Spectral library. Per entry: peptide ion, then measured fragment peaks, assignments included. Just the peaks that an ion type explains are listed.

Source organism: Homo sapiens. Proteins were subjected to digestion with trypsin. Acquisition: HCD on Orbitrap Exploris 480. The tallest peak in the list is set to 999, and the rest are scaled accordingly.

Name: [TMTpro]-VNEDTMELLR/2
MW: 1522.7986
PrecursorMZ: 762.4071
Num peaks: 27
112.09 66 immonium R-NH3
158.09 122 y1-NH3+
175.12 999 y1+
271.18 145 y2-NH3+
288.20 109 y2+
305.21 313 tag ion
359.12 58 internal NED
362.14 94 internal TME
376.29 204 a1+
384.26 59 y3-NH3+
401.29 375 y3+
404.28 289 b1+
460.17 91 internal NEDT
475.22 86 internal TMEL
518.32 80 b2+
530.33 70 y4+
647.37 90 b3+
661.37 108 y5+
845.43 88 b5-H2O+
863.44 312 b5+
877.44 228 y7+
994.48 125 b6+
1006.49 72 y8+
1103.50 86 y9-NH3+
1120.53 230 y9+
1123.53 267 b7+
1236.61 50 b8+
P(correct): 0.85
Other candidates: [TMTpro]-VNEDTMELIR [0.10]

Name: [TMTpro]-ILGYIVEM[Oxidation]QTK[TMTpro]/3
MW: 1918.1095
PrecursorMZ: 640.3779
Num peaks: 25
136.08 572 immonium Y
201.12 74 internal VE-CO
229.12 85 internal VE
259.07 152 internal EM[Oxidation]-H2O
276.10 63 internal M[Oxidation]Q
277.09 42 internal EM[Oxidation]
305.21 200 tag ion
331.71 44 y3-H2O++
390.30 135 a1+
418.30 352 b1+
451.32 609 y1+
531.38 186 b2+
534.36 47 y2-H2O+
552.37 412 y2+
588.40 617 b3+
662.41 47 y3-H2O+
663.40 159 y3-NH3+
680.43 155 y3+
723.47 270 a4+
751.47 999 b4+
763.46 92 y4-CH4SO+
836.56 78 a5+
864.55 463 b5+
892.51 59 y5-CH4SO+
963.62 70 b6+
P(correct): 0.99

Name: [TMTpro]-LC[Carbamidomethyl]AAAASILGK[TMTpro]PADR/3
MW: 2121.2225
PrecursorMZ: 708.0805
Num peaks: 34
112.09 80 immonium R-NH3
175.12 999 y1+
232.07 89 internal C[Carbamidomethyl]A
303.11 184 internal C[Carbamidomethyl]AA
305.21 415 tag ion
390.30 258 a1+
418.30 506 b1+
441.21 135 y4-NH3+
458.24 621 y4+
474.28 76 y6++
490.33 145 internal GK[TMTpro]
578.33 263 b2+
603.41 95 internal LGK[TMTpro]
621.37 69 a3+
649.37 447 b3+
720.40 539 b4+
791.44 326 b5+
852.97 107 y14++
853.47 139 y14++ 13C
862.48 218 b6+
930.53 94 y6-NH3+
931.49 154 b7-H2O+
947.56 465 y6+
949.51 239 b7+
1044.58 99 b8-H2O+
1060.64 385 y7+
1173.73 150 y8+
1175.67 108 b9+
1260.76 361 y9+
1331.80 284 y10+
1402.83 295 y11+
1473.87 221 y12+
1544.91 170 y13+
1704.94 150 y14+
P(correct): 0.99

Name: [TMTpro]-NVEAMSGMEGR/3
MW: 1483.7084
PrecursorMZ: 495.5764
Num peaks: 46
112.09 51 immonium R-NH3
117.07 23 internal SG-CO
145.06 28 internal SG
158.09 171 y1-NH3+
161.07 37 internal GM-CO
173.09 32 internal EA-CO
175.09 71 internal AM-CO
175.12 133 y1+
189.07 59 internal GM
191.08 27 internal MS-CO
201.07 16 internal MS-H2O
201.09 16 internal EA
203.08 24 internal AM
215.11 84 y2-NH3+
219.08 35 internal MS
229.12 30 internal VE
232.14 285 y2+
233.09 19 internal ME-CO
258.09 40 internal MSG-H2O
261.09 34 internal ME
276.10 81 internal MSG
305.21 49 tag ion
318.11 29 internal GME
344.16 52 y3-NH3+
361.18 125 y3+
391.26 62 a1+
405.14 32 internal SGME
419.26 999 b1+
490.33 212 a2+
492.22 89 y4+
518.33 699 b2+
532.22 31 y5-NH3+
549.24 394 y5+
618.27 45 y6-H2O+
619.25 30 y6-NH3+
619.37 98 a3+
636.28 704 y6+
647.37 731 b3+
690.41 66 a4+
700.39 20 b4-H2O+
718.41 392 b4+
749.31 22 y7-H2O+
767.32 200 y7+
820.35 25 y8-H2O+
838.35 213 y8+
967.40 20 y9+
P(correct): 0.99